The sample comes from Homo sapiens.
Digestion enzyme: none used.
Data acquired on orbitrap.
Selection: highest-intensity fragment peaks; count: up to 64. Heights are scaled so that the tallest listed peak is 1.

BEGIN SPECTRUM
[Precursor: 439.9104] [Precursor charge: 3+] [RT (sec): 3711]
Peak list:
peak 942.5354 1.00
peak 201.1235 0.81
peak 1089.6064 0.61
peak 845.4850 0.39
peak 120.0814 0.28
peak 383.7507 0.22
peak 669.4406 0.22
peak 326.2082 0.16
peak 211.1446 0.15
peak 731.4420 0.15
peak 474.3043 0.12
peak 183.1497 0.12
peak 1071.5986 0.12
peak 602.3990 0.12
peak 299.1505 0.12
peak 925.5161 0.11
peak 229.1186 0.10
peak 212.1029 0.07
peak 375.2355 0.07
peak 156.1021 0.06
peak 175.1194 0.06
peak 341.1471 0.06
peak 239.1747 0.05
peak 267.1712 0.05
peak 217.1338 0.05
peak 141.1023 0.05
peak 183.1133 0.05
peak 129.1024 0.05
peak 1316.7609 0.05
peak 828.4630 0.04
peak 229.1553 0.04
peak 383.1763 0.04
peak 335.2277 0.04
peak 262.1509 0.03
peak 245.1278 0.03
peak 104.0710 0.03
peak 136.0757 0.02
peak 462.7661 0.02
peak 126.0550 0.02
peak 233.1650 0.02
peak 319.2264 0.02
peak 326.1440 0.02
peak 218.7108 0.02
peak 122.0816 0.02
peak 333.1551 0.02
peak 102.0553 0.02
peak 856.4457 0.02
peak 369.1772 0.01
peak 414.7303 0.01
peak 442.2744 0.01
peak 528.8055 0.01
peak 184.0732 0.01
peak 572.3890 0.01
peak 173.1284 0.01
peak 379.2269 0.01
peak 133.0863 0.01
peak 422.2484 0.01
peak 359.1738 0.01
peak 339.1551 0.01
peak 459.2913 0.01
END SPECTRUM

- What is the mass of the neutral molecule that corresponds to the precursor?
  Applying (m/z − 1.00728) × 3 yields 1316.709 Da.

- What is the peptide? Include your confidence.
  DIFPNEKVLSR, 99%

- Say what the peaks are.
  102.0553: Imm-E, 120.0814: Imm-F, 175.1194: y1, 201.1235: a2, 212.1029: internal PN, 229.1186: b2, 245.1278: y2-NH3, 262.1509: y2, 341.1471: internal PNE, 359.1738: internal FPN, 375.2355: y3, 414.7303: y7-NH3++, 462.7661: y8-H2O++, 474.3043: y4, 602.3990: y5, 731.4420: y6, 828.4630: y7-NH3, 845.4850: y7, 925.5161: y8-NH3, 942.5354: y8, 1071.5986: y9-H2O, 1089.6064: y9